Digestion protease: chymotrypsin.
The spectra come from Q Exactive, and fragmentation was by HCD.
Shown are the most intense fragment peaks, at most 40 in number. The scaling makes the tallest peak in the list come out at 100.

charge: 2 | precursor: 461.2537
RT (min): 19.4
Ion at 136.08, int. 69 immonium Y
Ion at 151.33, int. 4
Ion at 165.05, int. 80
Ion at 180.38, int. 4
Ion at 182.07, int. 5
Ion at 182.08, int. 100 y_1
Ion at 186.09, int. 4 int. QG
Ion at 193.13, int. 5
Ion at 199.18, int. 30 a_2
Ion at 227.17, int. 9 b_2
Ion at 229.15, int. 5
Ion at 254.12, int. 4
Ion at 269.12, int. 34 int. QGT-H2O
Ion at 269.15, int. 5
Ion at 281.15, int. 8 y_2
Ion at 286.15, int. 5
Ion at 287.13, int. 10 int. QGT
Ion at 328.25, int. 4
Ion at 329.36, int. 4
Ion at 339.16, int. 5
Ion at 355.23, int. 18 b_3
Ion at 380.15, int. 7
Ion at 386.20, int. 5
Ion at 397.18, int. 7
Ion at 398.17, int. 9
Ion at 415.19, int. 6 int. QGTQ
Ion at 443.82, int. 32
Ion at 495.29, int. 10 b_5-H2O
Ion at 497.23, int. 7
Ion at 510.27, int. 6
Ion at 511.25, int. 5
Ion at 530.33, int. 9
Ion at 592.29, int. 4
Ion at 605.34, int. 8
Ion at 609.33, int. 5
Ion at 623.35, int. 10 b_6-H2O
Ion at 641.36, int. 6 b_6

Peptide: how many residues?
Residue count: 8.

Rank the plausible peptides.
LIQGTQVY
How sure: secure
Alternatives: none

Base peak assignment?
The m/z 182.08 peak is y_1, meaning the last residue (Y), charge 1+.

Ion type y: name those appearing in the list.
y1 and y2.